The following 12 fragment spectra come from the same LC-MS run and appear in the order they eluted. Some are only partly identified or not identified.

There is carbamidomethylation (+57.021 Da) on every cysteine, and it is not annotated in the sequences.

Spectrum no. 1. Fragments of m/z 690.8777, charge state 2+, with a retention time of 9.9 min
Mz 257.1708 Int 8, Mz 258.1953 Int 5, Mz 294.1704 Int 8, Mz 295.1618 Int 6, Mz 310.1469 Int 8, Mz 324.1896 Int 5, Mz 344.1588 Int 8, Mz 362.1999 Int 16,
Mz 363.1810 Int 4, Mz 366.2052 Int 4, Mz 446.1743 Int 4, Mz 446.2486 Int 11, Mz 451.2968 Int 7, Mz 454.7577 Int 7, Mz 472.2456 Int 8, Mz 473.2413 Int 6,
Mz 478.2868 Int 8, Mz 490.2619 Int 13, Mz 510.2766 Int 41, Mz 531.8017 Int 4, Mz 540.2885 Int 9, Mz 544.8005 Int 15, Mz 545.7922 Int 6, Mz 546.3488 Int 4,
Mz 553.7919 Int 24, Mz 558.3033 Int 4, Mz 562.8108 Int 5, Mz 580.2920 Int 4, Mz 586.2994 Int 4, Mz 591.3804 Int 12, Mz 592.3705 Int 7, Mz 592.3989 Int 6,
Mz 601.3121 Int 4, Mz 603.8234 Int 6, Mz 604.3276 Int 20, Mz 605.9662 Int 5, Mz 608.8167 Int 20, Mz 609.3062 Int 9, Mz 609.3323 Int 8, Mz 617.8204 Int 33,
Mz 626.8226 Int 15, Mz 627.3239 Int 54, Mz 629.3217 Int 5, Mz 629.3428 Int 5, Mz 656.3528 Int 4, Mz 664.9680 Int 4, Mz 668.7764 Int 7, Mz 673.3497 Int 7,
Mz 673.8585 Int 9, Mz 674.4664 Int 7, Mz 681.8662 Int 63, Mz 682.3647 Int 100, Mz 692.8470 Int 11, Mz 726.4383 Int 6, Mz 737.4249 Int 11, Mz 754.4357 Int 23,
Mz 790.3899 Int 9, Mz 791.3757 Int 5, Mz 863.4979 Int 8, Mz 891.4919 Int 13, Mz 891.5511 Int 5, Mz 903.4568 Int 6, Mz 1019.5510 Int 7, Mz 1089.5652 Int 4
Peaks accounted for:
362.1999 y3 +SQK
490.2619 y4 +Q
627.3239 y5 +H
790.3899 y6 +Y
903.4568 y7 +L
294.1704 b2 +RH
478.2868 b4 +AI
591.3804 b5 +L
754.4357 b6 +Y
891.4919 b7 +H
446.2486 b7²⁺
1019.5510 b8 +Q
510.2766 b8²⁺
553.7919 b9²⁺ +S
617.8204 b10²⁺ +Q
472.2456 y4-H2O
473.2413 y4-NH3
609.3062 y5-H2O
603.8234 y10-H2O²⁺
1089.5652 b9-NH3
544.8005 b9-H2O²⁺
608.8167 b10-H2O²⁺
726.4383 a6
863.4979 a7
681.8662 p-H2O²⁺
682.3647 p-NH3²⁺
Candidates, best first:
1. RHAILYHQSQK: secure, 99%

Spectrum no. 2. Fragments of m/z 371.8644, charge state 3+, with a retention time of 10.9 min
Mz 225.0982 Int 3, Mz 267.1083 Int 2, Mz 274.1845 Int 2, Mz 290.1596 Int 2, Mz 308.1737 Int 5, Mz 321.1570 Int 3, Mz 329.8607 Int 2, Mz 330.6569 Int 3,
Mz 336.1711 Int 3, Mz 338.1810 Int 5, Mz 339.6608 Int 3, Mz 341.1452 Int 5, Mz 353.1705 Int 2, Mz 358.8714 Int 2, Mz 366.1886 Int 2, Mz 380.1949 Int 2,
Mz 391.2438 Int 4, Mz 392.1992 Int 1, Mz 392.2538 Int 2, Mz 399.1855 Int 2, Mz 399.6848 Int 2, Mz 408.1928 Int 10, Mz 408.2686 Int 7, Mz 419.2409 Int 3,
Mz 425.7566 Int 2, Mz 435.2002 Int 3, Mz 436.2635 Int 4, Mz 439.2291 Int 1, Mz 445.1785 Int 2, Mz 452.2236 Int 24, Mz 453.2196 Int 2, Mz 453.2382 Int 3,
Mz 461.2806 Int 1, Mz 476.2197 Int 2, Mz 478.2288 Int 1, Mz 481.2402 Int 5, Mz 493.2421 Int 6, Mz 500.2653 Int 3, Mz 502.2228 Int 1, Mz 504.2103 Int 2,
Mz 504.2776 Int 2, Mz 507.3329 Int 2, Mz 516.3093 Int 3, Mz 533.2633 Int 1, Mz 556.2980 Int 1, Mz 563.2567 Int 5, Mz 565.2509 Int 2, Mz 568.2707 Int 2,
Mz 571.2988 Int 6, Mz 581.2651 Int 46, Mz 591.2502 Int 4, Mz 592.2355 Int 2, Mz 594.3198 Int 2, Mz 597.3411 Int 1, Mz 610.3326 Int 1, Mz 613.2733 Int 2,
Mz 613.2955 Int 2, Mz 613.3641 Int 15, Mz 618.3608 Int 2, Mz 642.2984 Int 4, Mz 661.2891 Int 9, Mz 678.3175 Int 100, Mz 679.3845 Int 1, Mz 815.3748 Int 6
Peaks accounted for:
338.1810 y2 +YR
452.2236 y3 +N
581.2651 y4 +E
678.3175 y5 +P
339.6608 y5²⁺
815.3748 y6 +H
408.1928 y6²⁺
493.2421 y8²⁺ +GI
436.2635 b4
321.1570 y2-NH3
435.2002 y3-NH3
563.2567 y4-H2O
661.2891 y5-NH3
330.6569 y5-H2O²⁺
399.1855 y6-H2O²⁺
419.2409 b4-NH3
380.1949 b7-NH3²⁺
408.2686 a4
366.1886 p-NH3³⁺
341.1452 int(PEN)
504.2103 int(PENY)
Candidates, best first:
1. KGIHPENYR: secure, 99%

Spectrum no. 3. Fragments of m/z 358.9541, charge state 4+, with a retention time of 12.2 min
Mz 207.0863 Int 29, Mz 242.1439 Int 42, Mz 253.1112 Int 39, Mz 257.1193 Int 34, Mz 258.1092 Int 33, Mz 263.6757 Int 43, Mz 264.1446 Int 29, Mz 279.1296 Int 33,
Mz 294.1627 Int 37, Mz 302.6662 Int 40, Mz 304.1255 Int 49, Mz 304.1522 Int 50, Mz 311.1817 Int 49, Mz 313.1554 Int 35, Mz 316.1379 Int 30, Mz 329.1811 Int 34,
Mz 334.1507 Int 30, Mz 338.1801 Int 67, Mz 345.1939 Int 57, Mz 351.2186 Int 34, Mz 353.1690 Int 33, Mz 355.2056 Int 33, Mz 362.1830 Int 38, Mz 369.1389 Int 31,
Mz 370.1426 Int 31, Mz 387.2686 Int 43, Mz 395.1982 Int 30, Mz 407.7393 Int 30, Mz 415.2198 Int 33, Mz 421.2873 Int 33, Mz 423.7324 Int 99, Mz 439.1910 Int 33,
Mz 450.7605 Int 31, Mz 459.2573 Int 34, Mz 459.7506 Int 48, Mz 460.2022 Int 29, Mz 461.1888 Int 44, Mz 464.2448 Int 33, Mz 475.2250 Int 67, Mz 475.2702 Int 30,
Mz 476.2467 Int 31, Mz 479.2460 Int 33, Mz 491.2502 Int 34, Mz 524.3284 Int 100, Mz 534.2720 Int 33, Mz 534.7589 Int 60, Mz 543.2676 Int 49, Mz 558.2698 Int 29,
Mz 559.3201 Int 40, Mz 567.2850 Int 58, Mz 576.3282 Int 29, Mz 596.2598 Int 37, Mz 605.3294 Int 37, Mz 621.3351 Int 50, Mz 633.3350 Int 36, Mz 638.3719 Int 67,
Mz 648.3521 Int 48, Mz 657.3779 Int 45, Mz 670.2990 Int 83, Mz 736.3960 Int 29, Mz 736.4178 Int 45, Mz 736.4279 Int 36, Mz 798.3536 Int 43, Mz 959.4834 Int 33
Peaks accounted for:
387.2686 y3 +VLR
524.3284 y4 +H
638.3719 y5 +N
621.3351 y5-NH3
311.1817 y5-NH3²⁺
423.7324 y7-NH3²⁺
Candidates, best first:
1. IKAEQQPNHVLR: probable, 90%

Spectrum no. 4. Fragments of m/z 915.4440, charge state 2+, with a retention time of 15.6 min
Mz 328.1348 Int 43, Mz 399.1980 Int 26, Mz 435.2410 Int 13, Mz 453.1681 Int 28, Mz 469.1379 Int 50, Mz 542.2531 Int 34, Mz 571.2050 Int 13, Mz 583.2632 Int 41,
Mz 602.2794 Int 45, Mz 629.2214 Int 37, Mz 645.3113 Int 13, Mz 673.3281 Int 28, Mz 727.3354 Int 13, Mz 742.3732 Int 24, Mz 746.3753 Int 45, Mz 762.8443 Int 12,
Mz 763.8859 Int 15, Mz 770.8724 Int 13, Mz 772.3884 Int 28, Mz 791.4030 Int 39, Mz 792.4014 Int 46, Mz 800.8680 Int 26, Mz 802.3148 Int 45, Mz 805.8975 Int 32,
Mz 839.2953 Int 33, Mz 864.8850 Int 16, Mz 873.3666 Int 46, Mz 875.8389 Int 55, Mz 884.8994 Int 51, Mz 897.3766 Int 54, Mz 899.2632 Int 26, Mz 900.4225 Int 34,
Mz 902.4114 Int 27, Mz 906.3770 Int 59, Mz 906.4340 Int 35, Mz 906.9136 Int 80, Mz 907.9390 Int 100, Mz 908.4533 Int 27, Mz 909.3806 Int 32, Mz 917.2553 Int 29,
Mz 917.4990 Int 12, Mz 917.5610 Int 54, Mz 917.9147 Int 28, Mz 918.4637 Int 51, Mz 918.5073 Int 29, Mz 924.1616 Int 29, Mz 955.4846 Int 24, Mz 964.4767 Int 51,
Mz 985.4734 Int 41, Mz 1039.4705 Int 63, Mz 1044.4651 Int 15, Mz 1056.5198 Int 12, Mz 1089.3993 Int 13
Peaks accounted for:
791.4030 y6
985.4734 y8 +GH
1056.5198 y9 +A
645.3113 b6
902.4114 b9 +EAG
1039.4705 b10 +H
399.1980 b4-H2O
673.3281 b13-H2O²⁺
906.4340 p-H2O²⁺
906.9136 p-NH3²⁺
Candidates, best first:
1. SSNKLDEAGHPINYER: probable, 90%

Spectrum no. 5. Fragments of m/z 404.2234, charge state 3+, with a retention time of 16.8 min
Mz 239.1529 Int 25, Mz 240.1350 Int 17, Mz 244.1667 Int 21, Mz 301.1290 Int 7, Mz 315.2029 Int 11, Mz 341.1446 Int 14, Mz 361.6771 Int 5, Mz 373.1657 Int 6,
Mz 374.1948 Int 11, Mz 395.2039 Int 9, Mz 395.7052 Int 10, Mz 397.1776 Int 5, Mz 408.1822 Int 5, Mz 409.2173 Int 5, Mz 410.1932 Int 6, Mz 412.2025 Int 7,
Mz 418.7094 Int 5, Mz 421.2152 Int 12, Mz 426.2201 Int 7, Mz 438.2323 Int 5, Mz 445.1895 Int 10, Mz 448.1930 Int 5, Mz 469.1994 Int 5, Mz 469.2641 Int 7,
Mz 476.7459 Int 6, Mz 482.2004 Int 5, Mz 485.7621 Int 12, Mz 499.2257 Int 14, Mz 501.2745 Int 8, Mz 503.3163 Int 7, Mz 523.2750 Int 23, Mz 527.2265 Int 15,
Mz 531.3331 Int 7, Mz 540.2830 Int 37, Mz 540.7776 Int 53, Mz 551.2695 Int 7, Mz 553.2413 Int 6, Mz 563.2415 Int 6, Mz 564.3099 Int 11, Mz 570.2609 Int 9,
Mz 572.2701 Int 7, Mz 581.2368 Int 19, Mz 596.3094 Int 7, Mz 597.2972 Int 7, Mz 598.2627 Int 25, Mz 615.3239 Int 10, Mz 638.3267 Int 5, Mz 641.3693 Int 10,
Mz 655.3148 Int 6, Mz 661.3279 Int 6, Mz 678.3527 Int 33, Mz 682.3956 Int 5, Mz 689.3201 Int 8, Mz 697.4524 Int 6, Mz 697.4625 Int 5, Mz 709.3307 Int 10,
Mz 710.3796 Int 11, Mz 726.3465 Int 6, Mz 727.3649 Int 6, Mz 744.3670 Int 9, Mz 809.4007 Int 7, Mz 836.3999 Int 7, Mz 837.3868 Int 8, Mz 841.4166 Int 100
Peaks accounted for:
244.1667 y2 +PK
315.2029 y3 +A
501.2745 y4 +W
615.3239 y5 +N
744.3670 y6 +E
841.4166 y7 +P
421.2152 y7²⁺
710.3796 b6
726.3465 y6-H2O
412.2025 y7-H2O²⁺
476.7459 y8-NH3²⁺
540.2830 y9-H2O²⁺
540.7776 y9-NH3²⁺
341.1446 int(PEN)
527.2265 int(PENW)
598.2627 int(PENWA)
Candidates, best first:
1. IQKPENWAPK: secure, 99%

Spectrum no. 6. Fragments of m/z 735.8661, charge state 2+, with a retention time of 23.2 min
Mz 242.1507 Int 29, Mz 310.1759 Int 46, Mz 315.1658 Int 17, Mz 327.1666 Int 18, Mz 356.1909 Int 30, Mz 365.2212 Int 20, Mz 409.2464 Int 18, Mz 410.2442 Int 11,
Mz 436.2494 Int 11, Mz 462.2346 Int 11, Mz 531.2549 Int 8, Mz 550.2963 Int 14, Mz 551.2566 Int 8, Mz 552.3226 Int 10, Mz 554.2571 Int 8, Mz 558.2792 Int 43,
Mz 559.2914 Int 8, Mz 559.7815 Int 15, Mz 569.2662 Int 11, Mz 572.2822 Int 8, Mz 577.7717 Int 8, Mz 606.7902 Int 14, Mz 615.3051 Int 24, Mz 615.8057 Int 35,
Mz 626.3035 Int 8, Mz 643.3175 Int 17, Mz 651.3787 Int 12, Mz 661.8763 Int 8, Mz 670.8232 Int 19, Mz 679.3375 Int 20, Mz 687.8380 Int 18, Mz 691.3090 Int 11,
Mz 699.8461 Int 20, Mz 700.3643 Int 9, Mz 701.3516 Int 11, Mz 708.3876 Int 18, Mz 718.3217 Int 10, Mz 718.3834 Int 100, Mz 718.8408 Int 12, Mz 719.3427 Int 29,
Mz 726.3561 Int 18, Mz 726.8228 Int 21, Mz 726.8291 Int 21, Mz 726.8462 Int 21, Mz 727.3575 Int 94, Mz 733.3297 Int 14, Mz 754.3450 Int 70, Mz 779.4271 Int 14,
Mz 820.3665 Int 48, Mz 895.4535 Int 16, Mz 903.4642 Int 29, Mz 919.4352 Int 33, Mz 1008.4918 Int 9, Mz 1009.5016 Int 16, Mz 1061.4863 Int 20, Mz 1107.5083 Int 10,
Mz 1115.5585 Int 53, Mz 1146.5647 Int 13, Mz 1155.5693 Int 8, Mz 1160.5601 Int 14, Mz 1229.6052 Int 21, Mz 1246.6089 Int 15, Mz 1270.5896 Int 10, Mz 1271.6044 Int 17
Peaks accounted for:
310.1759 y2 +YK
409.2464 y3 +V
651.3787 y5 +EL
708.3876 y6 +G
779.4271 y7 +A
1008.4918 y9 +ND
1155.5693 y10 +F
1270.5896 y11 +D
699.8461 y12²⁺ +K
315.1658 b3 +AKD
462.2346 b4 +F
691.3090 b6 +ND
1061.4863 b10
531.2549 b10²⁺
1160.5601 b11 +V
726.3561 p-H2O²⁺
726.8462 p-NH3²⁺
1009.5016 y9 13C
Candidates, best first:
1. AKDFNDAGELVYK as its M+1 isotope: favoured, 80%
Probably co-isolated: IQNPVVSNEDLDK, charge 2, m/z 735.88; its peaks: b2 242.1507, b3 356.1909, y7 820.3665, y8 919.4352, y10 1115.5585, y11 1229.6052

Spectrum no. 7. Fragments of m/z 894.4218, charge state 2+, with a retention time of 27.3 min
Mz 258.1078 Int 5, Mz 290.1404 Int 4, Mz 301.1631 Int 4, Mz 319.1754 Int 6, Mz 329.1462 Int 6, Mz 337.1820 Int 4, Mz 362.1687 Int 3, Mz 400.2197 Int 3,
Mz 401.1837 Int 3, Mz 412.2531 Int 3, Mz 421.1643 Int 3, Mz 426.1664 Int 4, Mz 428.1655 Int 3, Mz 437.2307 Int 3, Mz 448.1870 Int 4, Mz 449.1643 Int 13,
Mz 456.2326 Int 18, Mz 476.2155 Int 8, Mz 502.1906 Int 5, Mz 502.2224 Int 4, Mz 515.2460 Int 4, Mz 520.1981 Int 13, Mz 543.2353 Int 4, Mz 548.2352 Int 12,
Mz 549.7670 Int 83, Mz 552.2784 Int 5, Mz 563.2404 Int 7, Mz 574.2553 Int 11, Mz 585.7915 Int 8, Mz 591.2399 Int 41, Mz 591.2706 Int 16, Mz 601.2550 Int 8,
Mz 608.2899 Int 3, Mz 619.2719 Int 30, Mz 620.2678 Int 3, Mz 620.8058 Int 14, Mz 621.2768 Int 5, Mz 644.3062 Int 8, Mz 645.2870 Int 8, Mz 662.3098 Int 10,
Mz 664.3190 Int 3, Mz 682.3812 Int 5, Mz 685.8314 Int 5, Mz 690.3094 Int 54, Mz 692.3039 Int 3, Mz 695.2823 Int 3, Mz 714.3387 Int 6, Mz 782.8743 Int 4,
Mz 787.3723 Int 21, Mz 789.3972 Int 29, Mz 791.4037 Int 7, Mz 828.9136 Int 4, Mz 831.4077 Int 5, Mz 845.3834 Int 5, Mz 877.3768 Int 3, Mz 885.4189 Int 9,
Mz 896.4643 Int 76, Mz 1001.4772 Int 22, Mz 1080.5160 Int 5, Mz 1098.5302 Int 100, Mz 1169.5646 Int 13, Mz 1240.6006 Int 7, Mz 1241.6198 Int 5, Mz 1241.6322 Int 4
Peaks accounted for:
319.1754 y3 +SGR
456.2326 y4 +H
789.3972 y7 +GIY
1001.4772 y9 +PD
1098.5302 y10 +P
549.7670 y10²⁺
1240.6006 y12 +AA
620.8058 y12²⁺
362.1687 b3 +VDF
548.2352 b5 +GE
619.2719 b6 +A
690.3094 b7 +A
787.3723 b8 +P
1169.5646 b12
301.1631 y3-H2O
1080.5160 y10-H2O
401.1837 b4-H2O
601.2550 b6-H2O
662.3098 a7
885.4189 p-H2O²⁺
258.1078 int(GEA)
329.1462 int(GEAA)
449.1643 int(DFGE)
Candidates, best first:
1. VDFGEAAPPDGIYHSGR: secure, 99%

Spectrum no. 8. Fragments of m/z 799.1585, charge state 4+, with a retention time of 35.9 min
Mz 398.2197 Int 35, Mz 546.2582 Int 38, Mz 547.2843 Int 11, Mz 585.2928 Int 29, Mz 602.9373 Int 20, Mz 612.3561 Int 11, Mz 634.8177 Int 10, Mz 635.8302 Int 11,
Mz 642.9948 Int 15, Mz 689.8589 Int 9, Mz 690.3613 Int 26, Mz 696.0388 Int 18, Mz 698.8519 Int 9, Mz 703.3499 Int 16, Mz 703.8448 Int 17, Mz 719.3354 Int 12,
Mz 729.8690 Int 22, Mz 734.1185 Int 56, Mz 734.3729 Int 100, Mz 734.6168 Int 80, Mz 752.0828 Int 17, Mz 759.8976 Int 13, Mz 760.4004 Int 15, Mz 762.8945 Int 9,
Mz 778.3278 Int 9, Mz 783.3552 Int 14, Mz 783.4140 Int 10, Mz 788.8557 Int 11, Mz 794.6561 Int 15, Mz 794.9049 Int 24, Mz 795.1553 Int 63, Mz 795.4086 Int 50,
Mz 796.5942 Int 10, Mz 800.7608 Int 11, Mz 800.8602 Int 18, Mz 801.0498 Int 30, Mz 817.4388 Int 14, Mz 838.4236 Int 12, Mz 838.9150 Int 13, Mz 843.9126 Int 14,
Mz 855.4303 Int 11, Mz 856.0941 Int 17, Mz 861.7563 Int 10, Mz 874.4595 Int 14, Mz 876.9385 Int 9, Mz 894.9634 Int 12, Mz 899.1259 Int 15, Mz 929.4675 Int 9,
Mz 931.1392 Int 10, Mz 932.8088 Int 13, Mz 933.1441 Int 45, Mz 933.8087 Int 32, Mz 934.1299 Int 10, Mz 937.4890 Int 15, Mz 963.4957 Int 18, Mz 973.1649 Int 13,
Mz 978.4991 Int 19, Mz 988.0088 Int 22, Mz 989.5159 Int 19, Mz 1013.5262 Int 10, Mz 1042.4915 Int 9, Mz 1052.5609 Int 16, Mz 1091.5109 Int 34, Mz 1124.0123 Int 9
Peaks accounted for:
1091.5109 y9
546.2582 y9²⁺
838.4236 y14²⁺
894.9634 y15²⁺ +I
963.4957 y16²⁺ +H
899.1259 y22³⁺
932.8088 y23³⁺ +T
978.4991 y24³⁺ +H
734.1185 y24⁴⁺
398.2197 b3 +FIH
612.3561 b5 +TI
585.2928 b9²⁺
634.8177 b10²⁺ +V
703.3499 b11²⁺ +H
759.8976 b12²⁺ +I
937.4890 b15²⁺ +LNQ
988.0088 b16²⁺ +T
794.6561 p-H2O⁴⁺
794.9049 p-NH3⁴⁺
734.3729 y24⁴⁺ 13C
760.4004 b12²⁺ 13C
795.1553 p-NH3⁴⁺ 13C
795.4086 p-NH3⁴⁺ 13C2
Candidates, best first:
1. FIHTIQHEYVHILNQTKPFDEQAWAK: probable, 90%

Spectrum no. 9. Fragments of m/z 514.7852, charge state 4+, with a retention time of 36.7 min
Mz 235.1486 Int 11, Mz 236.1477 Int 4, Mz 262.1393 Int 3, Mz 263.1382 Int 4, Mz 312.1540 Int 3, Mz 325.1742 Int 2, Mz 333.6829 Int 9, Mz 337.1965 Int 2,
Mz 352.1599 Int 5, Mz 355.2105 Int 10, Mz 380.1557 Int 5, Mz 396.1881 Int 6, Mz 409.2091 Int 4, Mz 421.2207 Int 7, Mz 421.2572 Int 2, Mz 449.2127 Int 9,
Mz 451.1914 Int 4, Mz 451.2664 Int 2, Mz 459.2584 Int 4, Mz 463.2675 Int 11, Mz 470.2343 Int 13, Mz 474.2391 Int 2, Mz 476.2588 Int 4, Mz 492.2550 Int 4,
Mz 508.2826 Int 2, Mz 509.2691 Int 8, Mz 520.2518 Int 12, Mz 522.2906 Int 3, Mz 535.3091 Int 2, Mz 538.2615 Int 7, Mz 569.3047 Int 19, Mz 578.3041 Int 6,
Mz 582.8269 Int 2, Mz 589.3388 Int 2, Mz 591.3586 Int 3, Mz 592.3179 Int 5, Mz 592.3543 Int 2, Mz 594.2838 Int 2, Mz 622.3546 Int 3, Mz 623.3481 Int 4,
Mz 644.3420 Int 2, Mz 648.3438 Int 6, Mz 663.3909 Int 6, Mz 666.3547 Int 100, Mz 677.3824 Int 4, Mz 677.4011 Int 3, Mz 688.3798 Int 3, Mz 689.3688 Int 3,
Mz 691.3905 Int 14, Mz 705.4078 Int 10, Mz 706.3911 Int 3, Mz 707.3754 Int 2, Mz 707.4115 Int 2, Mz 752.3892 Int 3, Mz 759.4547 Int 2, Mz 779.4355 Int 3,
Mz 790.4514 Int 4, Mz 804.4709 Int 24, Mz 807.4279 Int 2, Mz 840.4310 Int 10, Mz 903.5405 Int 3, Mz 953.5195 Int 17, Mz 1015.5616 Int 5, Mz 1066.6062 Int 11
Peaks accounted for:
355.2105 y3 +HAK
470.2343 y4 +D
569.3047 y5 +V
666.3547 y6 +P
333.6829 y6²⁺
779.4355 y7 +I
263.1382 b2 +YV
476.2588 b4 +VN
589.3388 b5 +L
840.4310 b8 +GHG
953.5195 b9 +I
1066.6062 b10 +L
337.1965 y3-H2O
648.3438 y6-H2O
325.1742 y6-NH3²⁺
235.1486 a2
312.1540 int(PVD)
352.1599 int(VDH)
421.2572 int(HGIL)
449.2127 int(PVDH)
520.2518 int(PVDHA)
Candidates, best first:
1. YVVNLGHGILPNIPVDHAK: secure, 99%

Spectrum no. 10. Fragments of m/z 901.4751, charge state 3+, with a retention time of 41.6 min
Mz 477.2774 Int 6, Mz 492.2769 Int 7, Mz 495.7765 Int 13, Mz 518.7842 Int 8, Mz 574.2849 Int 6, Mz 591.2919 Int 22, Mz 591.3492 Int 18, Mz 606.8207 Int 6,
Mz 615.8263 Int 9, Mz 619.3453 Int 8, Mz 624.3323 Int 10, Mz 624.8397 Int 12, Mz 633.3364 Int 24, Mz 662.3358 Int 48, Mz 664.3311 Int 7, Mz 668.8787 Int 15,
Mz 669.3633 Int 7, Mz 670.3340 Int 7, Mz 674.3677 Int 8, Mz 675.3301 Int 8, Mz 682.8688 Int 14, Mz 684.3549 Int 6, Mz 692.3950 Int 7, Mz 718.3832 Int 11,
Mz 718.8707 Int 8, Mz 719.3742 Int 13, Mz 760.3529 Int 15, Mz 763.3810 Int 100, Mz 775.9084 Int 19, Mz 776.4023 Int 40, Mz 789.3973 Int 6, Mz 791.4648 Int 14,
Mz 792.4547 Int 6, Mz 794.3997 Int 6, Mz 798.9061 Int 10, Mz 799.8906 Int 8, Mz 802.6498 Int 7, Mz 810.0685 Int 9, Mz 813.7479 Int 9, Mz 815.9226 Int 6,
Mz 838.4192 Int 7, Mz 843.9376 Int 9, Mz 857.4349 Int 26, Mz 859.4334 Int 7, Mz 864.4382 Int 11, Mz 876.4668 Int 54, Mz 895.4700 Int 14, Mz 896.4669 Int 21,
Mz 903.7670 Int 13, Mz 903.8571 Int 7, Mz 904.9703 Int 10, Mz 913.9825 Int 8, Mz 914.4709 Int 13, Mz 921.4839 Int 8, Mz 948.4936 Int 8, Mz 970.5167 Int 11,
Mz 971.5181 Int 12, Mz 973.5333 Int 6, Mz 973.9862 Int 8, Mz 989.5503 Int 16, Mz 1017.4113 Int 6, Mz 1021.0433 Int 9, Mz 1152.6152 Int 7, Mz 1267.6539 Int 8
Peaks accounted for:
591.2919 y5
662.3358 y6 +A
763.3810 y7 +T
876.4668 y8 +L
989.5503 y9 +L
1152.6152 y10 +Y
1267.6539 y11 +D
719.3742 y13²⁺ +VA
492.2769 b4
591.3492 b5 +V
692.3950 b6 +T
791.4648 b7 +V
518.7842 b10²⁺ +STG
633.3364 b13²⁺ +ATG
682.8688 b14²⁺ +V
718.3832 b15²⁺ +A
775.9084 b16²⁺ +D
857.4349 b17²⁺ +Y
913.9825 b18²⁺ +L
970.5167 b19²⁺ +L
1021.0433 b20²⁺ +T
859.4334 y8-NH3
789.3973 y15-H2O²⁺
624.3323 b13-H2O²⁺
674.3677 b14-NH3²⁺
904.9703 b18-H2O²⁺
895.4700 p-H2O³⁺
624.8397 b13-H2O²⁺ 13C
Candidates, best first:
1. SKYIVTVSTGATGVADYLLTADDITK: secure, 99%

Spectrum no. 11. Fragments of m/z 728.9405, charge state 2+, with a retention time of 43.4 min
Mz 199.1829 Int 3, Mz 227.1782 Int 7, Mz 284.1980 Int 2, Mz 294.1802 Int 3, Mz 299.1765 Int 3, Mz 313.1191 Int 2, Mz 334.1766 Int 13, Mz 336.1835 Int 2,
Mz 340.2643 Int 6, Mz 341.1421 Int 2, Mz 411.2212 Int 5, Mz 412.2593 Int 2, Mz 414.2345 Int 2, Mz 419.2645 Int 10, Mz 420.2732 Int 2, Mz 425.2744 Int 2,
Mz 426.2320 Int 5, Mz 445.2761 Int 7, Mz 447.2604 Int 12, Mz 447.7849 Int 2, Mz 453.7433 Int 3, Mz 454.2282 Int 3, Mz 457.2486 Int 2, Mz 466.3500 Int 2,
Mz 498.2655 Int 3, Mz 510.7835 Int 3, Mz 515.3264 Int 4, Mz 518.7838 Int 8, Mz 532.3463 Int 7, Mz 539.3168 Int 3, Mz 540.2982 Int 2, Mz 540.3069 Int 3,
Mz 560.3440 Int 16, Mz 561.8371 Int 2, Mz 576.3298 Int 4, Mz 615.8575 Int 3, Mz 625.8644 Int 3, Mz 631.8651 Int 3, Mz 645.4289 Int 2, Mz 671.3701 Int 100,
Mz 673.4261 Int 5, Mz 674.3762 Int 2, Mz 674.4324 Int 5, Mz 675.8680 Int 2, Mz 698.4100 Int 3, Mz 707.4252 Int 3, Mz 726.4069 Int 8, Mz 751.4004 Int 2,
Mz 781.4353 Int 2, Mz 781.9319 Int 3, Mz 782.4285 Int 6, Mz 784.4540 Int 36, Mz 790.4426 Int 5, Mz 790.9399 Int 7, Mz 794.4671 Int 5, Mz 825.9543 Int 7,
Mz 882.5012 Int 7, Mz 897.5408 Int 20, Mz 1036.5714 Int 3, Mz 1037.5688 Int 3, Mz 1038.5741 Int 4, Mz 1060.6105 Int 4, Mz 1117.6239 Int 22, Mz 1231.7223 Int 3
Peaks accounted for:
445.2761 y4
671.3701 y6 +PE
784.4540 y7 +L
897.5408 y8 +L
1060.6105 y9 +Y
1117.6239 y10 +G
615.8575 y11²⁺ +L
227.1782 b2 +IL
340.2643 b3 +L
560.3440 b5 +GY
673.4261 b6 +L
199.1829 a2
532.3463 a5
645.4289 a6
284.1980 int(LLG)
334.1766 int(LGY)
447.2604 int(LLGY)
454.2282 int(LPEN)
Candidates, best first:
1. ILLGYLLPENLAK: secure, 99%

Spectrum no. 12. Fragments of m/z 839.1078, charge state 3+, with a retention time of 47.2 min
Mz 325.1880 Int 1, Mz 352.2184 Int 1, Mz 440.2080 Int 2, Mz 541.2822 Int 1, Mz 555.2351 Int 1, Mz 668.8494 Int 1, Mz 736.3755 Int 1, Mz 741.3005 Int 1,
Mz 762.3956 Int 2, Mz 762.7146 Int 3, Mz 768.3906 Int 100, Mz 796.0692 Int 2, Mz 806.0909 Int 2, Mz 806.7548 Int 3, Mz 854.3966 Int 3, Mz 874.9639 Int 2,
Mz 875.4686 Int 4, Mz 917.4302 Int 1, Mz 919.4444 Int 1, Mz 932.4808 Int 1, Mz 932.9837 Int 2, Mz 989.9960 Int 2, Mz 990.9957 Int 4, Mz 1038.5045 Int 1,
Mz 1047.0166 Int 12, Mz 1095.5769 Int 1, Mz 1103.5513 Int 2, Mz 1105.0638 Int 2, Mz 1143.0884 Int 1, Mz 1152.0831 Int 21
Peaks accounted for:
352.2184 y6²⁺
668.8494 y11²⁺
874.9639 y15²⁺
1047.0166 y18²⁺ +DDN
1103.5513 y19²⁺ +I
1152.0831 y20²⁺ +P
768.3906 y20³⁺
1038.5045 y18-NH3²⁺
555.2351 int(PIDDN)
Candidates, best first:
1. VIPIDDNGELIIEEFDKLLSDK: probable, 90%

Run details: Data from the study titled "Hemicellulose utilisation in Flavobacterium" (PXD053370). Organism(s): Flavobacterium sp. F52. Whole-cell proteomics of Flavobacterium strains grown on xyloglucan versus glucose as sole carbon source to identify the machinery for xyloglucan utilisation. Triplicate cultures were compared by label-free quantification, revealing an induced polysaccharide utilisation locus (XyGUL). Conditions of this sample: strain: DSM2064 (UW101); material: whole cells; medium: minimal A medium with xyloglucan. The proteins were cleaved with trypsin. Data were collected on Orbitrap Fusion.